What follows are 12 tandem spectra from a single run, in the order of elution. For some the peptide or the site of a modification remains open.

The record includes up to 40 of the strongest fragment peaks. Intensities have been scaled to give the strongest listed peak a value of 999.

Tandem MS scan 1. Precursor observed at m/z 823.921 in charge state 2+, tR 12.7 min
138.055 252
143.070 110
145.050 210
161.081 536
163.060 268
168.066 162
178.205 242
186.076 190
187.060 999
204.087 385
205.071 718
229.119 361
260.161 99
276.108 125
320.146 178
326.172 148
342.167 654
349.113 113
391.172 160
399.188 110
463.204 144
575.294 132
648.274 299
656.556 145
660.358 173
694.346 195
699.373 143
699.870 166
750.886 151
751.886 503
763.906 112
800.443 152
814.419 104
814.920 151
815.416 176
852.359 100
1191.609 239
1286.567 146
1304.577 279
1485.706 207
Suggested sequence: ATKSKAAAGEESAANLQ
Conf.: 60%
Peak assignments: y2 (260.161), b15²⁺ (694.346), b16²⁺ (750.886), p-H2O²⁺ (814.920), p-NH3²⁺ (815.416)

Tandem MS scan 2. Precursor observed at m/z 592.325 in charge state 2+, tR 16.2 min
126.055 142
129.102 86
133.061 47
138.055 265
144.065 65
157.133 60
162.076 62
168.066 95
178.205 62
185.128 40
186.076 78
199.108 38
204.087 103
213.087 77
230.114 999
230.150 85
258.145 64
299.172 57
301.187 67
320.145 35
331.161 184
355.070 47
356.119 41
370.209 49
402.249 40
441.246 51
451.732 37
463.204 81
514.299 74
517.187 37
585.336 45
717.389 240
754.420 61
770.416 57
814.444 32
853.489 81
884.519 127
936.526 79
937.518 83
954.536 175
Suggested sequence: ALNAAKNAVTPN
Conf.: 99%
Chemical formula: C50H86N16O17; Monoisotopic mass: 1182.6357 Da; Bonds covered: 8 of 11; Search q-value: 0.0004; Taxon: Physcomitrium patens
Peak assignments: y1 (133.061), a2 (157.133), b2 (185.128), TP internal (199.108), y2-NH3 (213.087), y2 (230.114), b3 (299.172), y3 (331.161), b4 (370.209), b5 (441.246), b8 (754.420), y8 (814.444), b9 (853.489), b10-H2O (936.526), b10-NH3 (937.518), b10 (954.536)

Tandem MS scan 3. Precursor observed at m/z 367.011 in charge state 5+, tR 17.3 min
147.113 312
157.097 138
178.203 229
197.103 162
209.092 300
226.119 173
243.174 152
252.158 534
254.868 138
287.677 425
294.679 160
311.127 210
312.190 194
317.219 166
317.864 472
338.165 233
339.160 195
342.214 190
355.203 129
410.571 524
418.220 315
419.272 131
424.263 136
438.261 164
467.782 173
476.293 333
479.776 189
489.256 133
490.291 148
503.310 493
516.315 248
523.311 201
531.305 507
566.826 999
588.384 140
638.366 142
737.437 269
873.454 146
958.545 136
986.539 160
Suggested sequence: GRFGLAPSANRKSTAGLK
Conf.: 90%
Chemical formula: C79H135N27O23; Monoisotopic mass: 1830.0224 Da; Bonds covered: 7 of 17; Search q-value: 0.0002
Peak assignments: y1 (147.113), b2-NH3 (197.103), y3 (317.219), y12³⁺ (410.571), b4 (418.220), a5 (503.310), y10²⁺ (523.311), b5 (531.305), y11²⁺ (566.826)

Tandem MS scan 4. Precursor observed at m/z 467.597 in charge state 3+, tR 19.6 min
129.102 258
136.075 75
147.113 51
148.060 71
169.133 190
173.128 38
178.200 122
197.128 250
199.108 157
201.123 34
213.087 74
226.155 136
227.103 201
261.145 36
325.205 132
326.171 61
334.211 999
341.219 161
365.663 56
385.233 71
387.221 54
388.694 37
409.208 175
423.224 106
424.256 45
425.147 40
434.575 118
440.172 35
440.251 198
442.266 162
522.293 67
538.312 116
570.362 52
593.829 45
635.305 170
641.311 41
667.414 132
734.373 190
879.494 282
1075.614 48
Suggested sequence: VPEPVPDPKTPPK
Conf.: 99%
Chemical formula: C65H105N15O19; Monoisotopic mass: 1399.7711 Da; Bonds covered: 10 of 12; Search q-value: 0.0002; Taxon: Physcomitrium patens
Peak assignments: y1-H2O (129.102), y1 (147.113), a2 (169.133), b2 (197.128), TP internal (199.108), PD internal (213.087), y2-H2O (226.155), PE internal (227.103), y6-H2O²⁺ (325.205), b3 (326.171), y6²⁺ (334.211), y3 (341.219), PVPD internal (409.208), b4 (423.224), y4-H2O (424.256), y12³⁺ (434.575), y8²⁺ (440.251), y4 (442.266), b5 (522.293), y10²⁺ (538.312), y5 (570.362), y11-H2O²⁺ (593.829), PEPVPD internal (635.305), y6 (667.414), b7 (734.373), y8 (879.494), y10 (1075.614)

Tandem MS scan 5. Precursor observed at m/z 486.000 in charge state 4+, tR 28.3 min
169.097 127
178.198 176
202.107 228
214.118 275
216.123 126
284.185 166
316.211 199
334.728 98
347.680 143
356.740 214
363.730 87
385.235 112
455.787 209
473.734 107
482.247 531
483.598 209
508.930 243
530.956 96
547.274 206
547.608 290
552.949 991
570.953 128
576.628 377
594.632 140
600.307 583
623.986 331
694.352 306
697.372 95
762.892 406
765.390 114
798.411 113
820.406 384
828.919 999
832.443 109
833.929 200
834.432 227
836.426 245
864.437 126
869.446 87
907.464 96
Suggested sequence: AAAAPERVPDMGKRNLMN
Conf.: 90%
Chemical formula: C80H137N27O25S2; Monoisotopic mass: 1939.9720 Da; Bonds covered: 6 of 17; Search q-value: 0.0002
Peak assignments: AP internal (169.097), b3 (214.118), y8-NH3²⁺ (473.734), y8²⁺ (482.247), y14³⁺ (552.949), y15³⁺ (576.628), y16³⁺ (600.307), y17³⁺ (623.986), PERVPD internal (694.352), y14-NH3²⁺ (820.406), y14²⁺ (828.919), y7 (832.443), y15²⁺ (864.437)

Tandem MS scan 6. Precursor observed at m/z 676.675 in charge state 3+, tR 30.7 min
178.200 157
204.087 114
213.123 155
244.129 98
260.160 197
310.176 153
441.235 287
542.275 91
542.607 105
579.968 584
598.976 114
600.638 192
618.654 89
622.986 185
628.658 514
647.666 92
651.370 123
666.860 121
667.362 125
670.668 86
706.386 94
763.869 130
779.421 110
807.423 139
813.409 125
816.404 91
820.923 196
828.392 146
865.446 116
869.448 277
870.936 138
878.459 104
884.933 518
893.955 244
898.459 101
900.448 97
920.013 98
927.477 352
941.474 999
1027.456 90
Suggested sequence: SGPGGDGAERTARKADELLQ
Conf.: 90%
Chemical formula: C82H138N28O32; Monoisotopic mass: 2027.0032 Da; Bonds covered: 9 of 19; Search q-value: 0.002; Taxon: Physcomitrium patens
Peak assignments: y2 (260.160), y18³⁺ (628.658), y19³⁺ (647.666), p-H2O³⁺ (670.668), y12-H2O²⁺ (706.386), b16²⁺ (763.869), y14²⁺ (779.421), b17²⁺ (828.392), y16²⁺ (865.446), b18²⁺ (884.933), y17²⁺ (893.955), b19²⁺ (941.474)

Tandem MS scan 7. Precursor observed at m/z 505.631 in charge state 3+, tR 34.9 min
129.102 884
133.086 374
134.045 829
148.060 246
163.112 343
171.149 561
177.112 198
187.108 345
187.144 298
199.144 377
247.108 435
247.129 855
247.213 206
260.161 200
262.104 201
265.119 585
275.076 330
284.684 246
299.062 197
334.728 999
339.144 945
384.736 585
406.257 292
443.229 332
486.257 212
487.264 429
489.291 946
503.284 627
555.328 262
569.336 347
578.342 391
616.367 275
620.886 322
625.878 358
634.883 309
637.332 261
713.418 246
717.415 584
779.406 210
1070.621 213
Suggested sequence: VVKTVDAKNVTILD
Conf.: 90%
Chemical formula: C67H119N17O22; Monoisotopic mass: 1513.8716 Da; Bonds covered: 5 of 13; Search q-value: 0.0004; Taxon: Physcomitrium patens
Peak assignments: y1 (134.045), a2 (171.149), b2 (199.144), y2 (247.129), y9-NH3²⁺ (486.257), b11-H2O²⁺ (569.336), b11²⁺ (578.342), b12-H2O²⁺ (625.878), b12²⁺ (634.883), b7 (713.418)

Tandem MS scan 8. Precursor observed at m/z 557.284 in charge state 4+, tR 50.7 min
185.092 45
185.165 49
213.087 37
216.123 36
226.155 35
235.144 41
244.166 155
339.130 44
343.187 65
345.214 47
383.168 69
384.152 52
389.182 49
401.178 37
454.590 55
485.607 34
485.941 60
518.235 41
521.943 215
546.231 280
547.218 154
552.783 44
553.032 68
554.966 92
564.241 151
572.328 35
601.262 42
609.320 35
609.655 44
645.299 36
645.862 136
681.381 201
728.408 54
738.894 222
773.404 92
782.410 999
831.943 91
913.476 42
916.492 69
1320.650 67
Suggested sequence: QTGNYVSDAFNRAKETVTPK
Conf.: 90%
Chemical formula: C96H152N28O33; Monoisotopic mass: 2225.1077 Da; Bonds covered: 9 of 19; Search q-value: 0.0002; Taxon: Physcomitrium patens
Peak assignments: b2-NH3 (213.087), y2-H2O (226.155), y2 (244.166), y3 (345.214), b4-H2O (383.168), b4-NH3 (384.152), b4 (401.178), y12³⁺ (454.590), y14³⁺ (521.943), b5-H2O (546.231), b5-NH3 (547.218), p-H2O⁴⁺ (552.783), p-NH3⁴⁺ (553.032), y15³⁺ (554.966), b5 (564.241), y10²⁺ (572.328), y16³⁺ (609.320), y16³⁺+i (609.655), b6-H2O (645.299), y11²⁺ (645.862), y12²⁺ (681.381), y13²⁺ (738.894), y14-H2O²⁺ (773.404), y14²⁺ (782.410), y15²⁺ (831.943), y16²⁺ (913.476)

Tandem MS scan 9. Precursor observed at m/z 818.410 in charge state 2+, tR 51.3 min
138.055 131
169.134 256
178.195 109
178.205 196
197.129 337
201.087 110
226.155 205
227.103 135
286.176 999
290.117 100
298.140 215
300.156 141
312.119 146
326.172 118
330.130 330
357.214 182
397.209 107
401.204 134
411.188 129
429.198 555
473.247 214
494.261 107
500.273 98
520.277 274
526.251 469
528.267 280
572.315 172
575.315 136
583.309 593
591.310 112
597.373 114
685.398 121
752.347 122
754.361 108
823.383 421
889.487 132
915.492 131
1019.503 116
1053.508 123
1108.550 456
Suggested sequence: EAEVVPEVAEPEAPVA
Conf.: 99%
Chemical formula: C72H114N16O27; Monoisotopic mass: 1634.8039 Da; Bonds covered: 8 of 15; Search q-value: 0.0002
Peak assignments: VP-CO internal (169.134), VP internal (197.129), b2 (201.087), PE internal (227.103), y3 (286.176), AEP internal (298.140), AEV internal (300.156), b3-H2O (312.119), VPE internal (326.172), b3 (330.130), y4 (357.214), PEVA internal (397.209), a4 (401.204), b4-H2O (411.188), b4 (429.198), PEAPV internal (494.261), a5 (500.273), PEVAE internal (526.251), b5 (528.267), y6 (583.309), b7 (754.361), b10 (1053.508), y11 (1108.550)

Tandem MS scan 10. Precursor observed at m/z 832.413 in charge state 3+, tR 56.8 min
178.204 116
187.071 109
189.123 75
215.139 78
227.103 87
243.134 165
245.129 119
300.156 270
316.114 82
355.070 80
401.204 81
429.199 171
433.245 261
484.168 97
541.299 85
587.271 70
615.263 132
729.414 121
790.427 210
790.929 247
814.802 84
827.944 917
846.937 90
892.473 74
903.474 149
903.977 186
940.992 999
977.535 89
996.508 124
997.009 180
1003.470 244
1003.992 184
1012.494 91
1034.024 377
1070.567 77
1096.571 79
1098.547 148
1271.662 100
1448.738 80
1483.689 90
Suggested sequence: ADLEGEPEPPMHLFKNKEPFIG
Conf.: 90%
Chemical formula: C114H171N27O34S; Monoisotopic mass: 2494.2202 Da; Bonds covered: 8 of 21; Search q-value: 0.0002; Taxon: Physcomitrium patens
Peak assignments: b2 (187.071), y2 (189.123), LE-CO internal (215.139), EP internal (227.103), LE internal (243.134), PF internal (245.129), b3 (300.156), EGE internal (316.114), a4 (401.204), b4 (429.199), y4 (433.245), a6 (587.271), b6 (615.263), y14²⁺ (827.944), y15²⁺ (892.473), y16²⁺ (940.992), y17-H2O²⁺ (996.508), y17-NH3²⁺ (997.009), y18²⁺ (1034.024), y19²⁺ (1098.547)

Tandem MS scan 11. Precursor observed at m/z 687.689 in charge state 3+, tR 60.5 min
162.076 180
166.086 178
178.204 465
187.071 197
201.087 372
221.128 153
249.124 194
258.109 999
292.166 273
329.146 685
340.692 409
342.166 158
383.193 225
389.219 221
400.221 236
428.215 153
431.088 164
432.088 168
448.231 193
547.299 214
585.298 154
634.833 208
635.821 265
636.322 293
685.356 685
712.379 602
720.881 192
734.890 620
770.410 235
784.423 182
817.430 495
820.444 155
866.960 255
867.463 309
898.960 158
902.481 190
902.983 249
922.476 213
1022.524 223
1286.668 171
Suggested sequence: AGEAVTFVNNKAFPHNVVF
Conf.: 90%
Chemical formula: C96H141N25O26; Monoisotopic mass: 2060.0480 Da; Bonds covered: 7 of 18; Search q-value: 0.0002; Taxon: Physcomitrium patens
Peak assignments: y1 (166.086), b3 (258.109), b4 (329.146), a5 (400.221), b5 (428.215), PHNV internal (448.231), PHNVV internal (547.299), y6 (712.379), y14²⁺ (817.430), y15²⁺ (866.960), y15²⁺+i (867.463), b17²⁺ (898.960), y16²⁺ (902.481), y16²⁺+i (902.983), y11 (1286.668)

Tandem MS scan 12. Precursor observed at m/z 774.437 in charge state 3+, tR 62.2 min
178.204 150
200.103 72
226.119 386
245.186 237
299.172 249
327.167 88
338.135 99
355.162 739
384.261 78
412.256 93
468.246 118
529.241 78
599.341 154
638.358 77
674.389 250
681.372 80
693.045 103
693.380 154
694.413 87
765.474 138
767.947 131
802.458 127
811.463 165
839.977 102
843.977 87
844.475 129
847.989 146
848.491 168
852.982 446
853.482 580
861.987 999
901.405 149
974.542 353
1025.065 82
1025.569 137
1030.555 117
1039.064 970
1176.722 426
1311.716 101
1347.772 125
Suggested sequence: ALNLPRKLNGVPGGFSTPQEIL
Conf.: 90%
Chemical formula: C105H173N29O30; Monoisotopic mass: 2320.2903 Da; Bonds covered: 9 of 21; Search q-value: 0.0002; Taxon: Physcomitrium patens
Peak assignments: PQ internal (226.119), y2 (245.186), b3 (299.172), TPQ internal (327.167), PQE internal (355.162), a4 (384.261), b4 (412.256), PQEI internal (468.246), y5 (599.341), b14²⁺ (694.413), b15²⁺ (767.947), b16-H2O²⁺ (802.458), b16²⁺ (811.463), b17-H2O²⁺ (852.982), b17-NH3²⁺ (853.482), b17²⁺ (861.987), b19²⁺ (974.542), b20-NH3²⁺ (1030.555), b20²⁺ (1039.064), b11 (1176.722)

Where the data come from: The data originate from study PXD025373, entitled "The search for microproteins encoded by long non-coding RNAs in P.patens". The sample comes from Physcomitrium patens. Endogenous peptide extraction as described previously; LC-MS/MS on a Q Exactive HF. Recorded for this sample: material: gametophore; extract: endogenous peptides. Data were acquired on peptides that had not been treated with a protease. Instrument used: Q Exactive HF. Fragmentation used: HCD.